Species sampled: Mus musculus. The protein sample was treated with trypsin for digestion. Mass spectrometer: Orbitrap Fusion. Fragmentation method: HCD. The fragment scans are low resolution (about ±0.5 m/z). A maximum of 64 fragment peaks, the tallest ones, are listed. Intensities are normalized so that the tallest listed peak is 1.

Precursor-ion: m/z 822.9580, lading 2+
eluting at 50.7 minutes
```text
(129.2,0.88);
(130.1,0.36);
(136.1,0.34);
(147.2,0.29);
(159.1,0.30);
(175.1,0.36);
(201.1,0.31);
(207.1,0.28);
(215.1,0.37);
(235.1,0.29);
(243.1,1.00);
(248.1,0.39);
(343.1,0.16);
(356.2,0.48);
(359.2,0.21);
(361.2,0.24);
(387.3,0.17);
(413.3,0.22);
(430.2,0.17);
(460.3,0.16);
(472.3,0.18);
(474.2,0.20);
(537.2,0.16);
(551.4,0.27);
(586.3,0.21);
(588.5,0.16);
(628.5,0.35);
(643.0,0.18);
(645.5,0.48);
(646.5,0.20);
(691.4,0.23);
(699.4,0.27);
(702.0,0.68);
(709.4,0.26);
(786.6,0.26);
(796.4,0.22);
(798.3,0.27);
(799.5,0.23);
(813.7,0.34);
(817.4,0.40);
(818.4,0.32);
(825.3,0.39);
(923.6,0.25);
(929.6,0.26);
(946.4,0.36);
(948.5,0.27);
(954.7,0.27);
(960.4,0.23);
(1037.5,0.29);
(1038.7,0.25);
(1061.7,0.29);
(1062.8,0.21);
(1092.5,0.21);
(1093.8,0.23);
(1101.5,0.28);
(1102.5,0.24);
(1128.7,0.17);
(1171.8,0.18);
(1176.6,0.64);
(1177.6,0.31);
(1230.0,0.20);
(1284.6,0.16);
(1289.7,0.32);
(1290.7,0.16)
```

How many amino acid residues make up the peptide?
The peptide is 14 residues long.

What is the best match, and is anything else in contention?
LEILDDKSQELLTK (0.99)

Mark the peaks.
y1-H2O (129.2) | y1 (147.2) | a2 (215.1) | b2 (243.1) | y2 (248.1) | b3 (356.2) | y3 (361.2) | y4 (474.2) | b10^2 or y5-NH3 (586.3) | b11^2 (643.0) | y11^2 (645.5) | b6 (699.4) | y12^2 (702.0) | precursor-H2O^2 (813.7) | y7 (818.4) | y8 (946.4) | y9 (1061.7) | y9 iso1 (1062.8) | y10 (1176.6) | y10 iso1 (1177.6) | b11 (1284.6) | y11 (1289.7) | y11 iso1 (1290.7)

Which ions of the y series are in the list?
y1, y2, y3, y4, y7, y8, y9, y10, y11 and y12.

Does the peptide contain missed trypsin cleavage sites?
The sequence shows 1: after K7.

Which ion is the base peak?
The m/z 243.1 peak is b2, meaning the first 2 residues (LE), charge 1+.